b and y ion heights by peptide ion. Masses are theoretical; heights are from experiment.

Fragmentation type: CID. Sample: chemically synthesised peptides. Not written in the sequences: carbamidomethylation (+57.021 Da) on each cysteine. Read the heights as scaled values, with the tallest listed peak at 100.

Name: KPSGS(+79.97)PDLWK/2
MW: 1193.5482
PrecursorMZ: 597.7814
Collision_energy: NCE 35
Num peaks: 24
226.155 54 b2+
269.107 3 b5++
313.187 7 b3+
317.633 7 b6++
333.192 30 y2+
370.208 12 b4+
375.147 3 b7++
413.181 3 y6++
441.691 5 y7++
446.276 61 y3+
485.208 21 y8++
524.729 14 b9++
533.734 60 y9++
537.207 31 b5+
561.303 19 y4+
634.260 6 b6+
658.356 100 y5+
749.287 29 b7+
825.354 3 y6+
862.371 18 b8+
882.376 22 y7+
969.408 71 y8+
1048.450 35 b9+
1066.460 25 y9+

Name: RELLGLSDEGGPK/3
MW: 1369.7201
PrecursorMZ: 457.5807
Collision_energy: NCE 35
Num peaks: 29
147.113 22 y1+
200.121 6 b3++
244.166 31 y2+
256.663 3 b4++
285.174 9 b5++
286.151 6 b2+
301.187 9 y3+
341.716 75 b6++
345.159 78 y7++
358.208 16 y4+
385.232 62 b7++
399.235 41 b3+
401.701 16 y8++
430.211 34 y9++
442.745 38 b8++
487.251 19 y5+
507.267 16 b9++
512.319 53 b4+
535.777 6 b10++
543.295 81 y11++
564.288 9 b11++
569.341 81 b5+
602.278 53 y6+
612.815 34 b12++
682.425 44 b6+
689.310 100 y7+
769.457 19 b7+
859.416 3 y9+
884.484 6 b8+

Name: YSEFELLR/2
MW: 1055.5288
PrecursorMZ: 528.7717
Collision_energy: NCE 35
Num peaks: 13
175.119 12 y1+
251.103 33 b2+
288.203 21 y2+
380.145 12 b3+
401.287 29 y3+
403.724 3 y6++
447.240 2 y7++
656.256 7 b5+
677.398 79 y5+
769.340 7 b6+
806.441 100 y6+
882.424 8 b7+
893.473 30 y7+

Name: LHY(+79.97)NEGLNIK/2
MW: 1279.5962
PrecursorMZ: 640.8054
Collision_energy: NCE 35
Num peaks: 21
251.150 27 b2+
260.197 3 y2+
272.676 6 y5++
374.240 8 y3+
397.647 1 b6++
454.189 2 b7++
487.324 4 y4+
494.180 14 b3+
511.211 5 b8++
544.345 19 y5+
567.753 6 b9++
584.263 100 y9++
608.223 7 b4+
673.388 5 y6+
737.265 12 b5+
787.431 17 y7+
794.287 6 b6+
907.371 13 b7+
1021.414 20 b8+
1030.460 86 y8+
1134.498 17 b9+

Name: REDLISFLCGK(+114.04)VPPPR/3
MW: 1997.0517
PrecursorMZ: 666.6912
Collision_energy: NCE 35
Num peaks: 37
233.642 3 y4++
272.172 1 y2+
286.151 2 b2+
357.693 5 b6++
369.224 7 y3+
401.178 4 b3+
404.245 2 y6++
431.227 1 b7++
432.756 2 y7++
466.277 100 y4+
487.769 2 b8++
512.771 9 y8++
514.262 7 b4+
565.346 16 y5+
567.784 3 b9++
569.313 4 y9++
596.295 3 b10++
627.346 26 b5+
642.848 6 y10++
686.364 3 y11++
714.378 10 b6+
717.364 4 b11++
742.906 3 y12++
766.898 35 b12++
799.448 2 y13++
807.484 6 y6+
815.424 5 b13++
856.961 2 y14++
861.446 20 b7+
863.951 5 b14++
864.505 8 y7+
912.477 3 b15++
921.483 1 y15++
974.531 26 b8+
1024.536 6 y8+
1134.561 11 b9+
1191.583 2 b10+

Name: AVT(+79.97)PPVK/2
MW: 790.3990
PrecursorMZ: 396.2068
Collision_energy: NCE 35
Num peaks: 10
147.113 12 y1+
171.113 25 b2+
343.234 7 y3+
352.127 13 b3+
360.688 5 y6++
440.287 17 y4+
546.232 6 b5+
621.301 100 y5+
645.301 5 b6+
720.369 2 y6+

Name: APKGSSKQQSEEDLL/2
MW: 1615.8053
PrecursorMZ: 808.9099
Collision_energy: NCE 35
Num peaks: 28
297.192 2 b3+
441.246 2 b5+
489.255 1 y4+
528.278 1 b6+
545.275 1 y9++
564.786 3 b11++
588.791 1 y10++
618.298 2 y5+
629.307 10 b12++
632.307 1 y11++
656.373 5 b7+
660.818 1 y12++
686.821 45 b13++
705.330 1 y6+
724.865 34 y13++
743.363 100 b14++
773.391 11 y14++
784.431 4 b8+
912.490 9 b9+
961.447 4 y8+
999.522 4 b10+
1089.542 2 y9+
1128.564 7 b11+
1176.574 3 y10+
1257.607 2 b12+
1263.606 1 y11+
1320.628 7 y12+
1372.634 1 b13+

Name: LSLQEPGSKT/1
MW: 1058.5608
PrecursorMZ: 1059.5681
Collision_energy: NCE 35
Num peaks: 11
335.193 2 y3+
442.266 1 b4+
489.267 100 y5+
571.309 6 b5+
618.309 7 y6+
725.383 4 b7+
746.368 3 y7+
812.415 13 b8+
859.452 12 y8+
940.510 14 b9+
946.484 3 y9+

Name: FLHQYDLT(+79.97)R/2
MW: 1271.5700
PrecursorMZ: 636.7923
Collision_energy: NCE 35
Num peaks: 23
261.160 4 b2+
263.642 2 b4++
345.174 3 b5++
356.133 3 y2+
374.157 2 y5++
398.219 37 b3+
402.687 1 b6++
438.187 2 y6++
459.229 4 b7++
469.217 12 y3+
506.716 100 y7++
526.277 25 b4+
549.736 2 b8++
563.258 5 y8++
584.244 11 y4+
689.341 12 b5+
747.307 17 y5+
804.367 33 b6+
875.366 4 y6+
917.452 12 b7+
1012.425 10 y7+
1098.466 2 b8+
1125.509 1 y8+

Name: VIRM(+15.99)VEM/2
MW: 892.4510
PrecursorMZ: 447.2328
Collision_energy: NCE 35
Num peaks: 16
150.058 28 y1+
213.160 18 b2+
258.652 3 b4++
279.101 12 y2+
308.186 6 b5++
341.157 1 y5++
369.261 6 b3+
372.707 81 b6++
378.169 7 y3+
397.699 6 y6++
516.296 4 b4+
525.205 4 y4+
615.365 45 b5+
681.306 39 y5+
744.407 100 b6+
794.390 3 y6+

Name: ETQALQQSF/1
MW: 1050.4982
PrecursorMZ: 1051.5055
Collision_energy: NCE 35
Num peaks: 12
359.156 2 b3+
381.177 5 y3+
430.193 8 b4+
509.235 32 y4+
543.277 33 b5+
622.320 19 y5+
671.336 58 b6+
693.357 17 y6+
799.394 82 b7+
821.415 18 y7+
886.427 100 b8+
922.463 1 y8+

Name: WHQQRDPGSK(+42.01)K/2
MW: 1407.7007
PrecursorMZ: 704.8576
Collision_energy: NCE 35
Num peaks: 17
317.218 1 y2+
324.146 7 b2+
404.250 1 y3+
452.204 2 b3+
543.289 2 y9++
558.325 99 y5+
611.818 6 y10++
631.805 16 b10++
673.352 6 y6+
736.364 2 b5+
829.453 2 y7+
851.391 100 b6+
957.511 3 y8+
1005.465 1 b8+
1085.570 7 y9+
1092.497 2 b9+
1262.603 1 b10+

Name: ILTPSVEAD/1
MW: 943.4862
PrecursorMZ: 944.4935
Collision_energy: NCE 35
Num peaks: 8
433.193 1 y4+
512.308 1 b5+
611.376 16 b6+
617.278 100 y6+
718.325 46 y7+
740.419 20 b7+
811.456 26 b8+
831.409 1 y8+

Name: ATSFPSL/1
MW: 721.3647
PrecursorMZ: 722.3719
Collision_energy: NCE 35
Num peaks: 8
219.134 2 y2+
316.187 100 y3+
407.193 6 b4+
463.255 12 y4+
504.245 5 b5+
550.287 8 y5+
591.277 9 b6+
651.335 1 y6+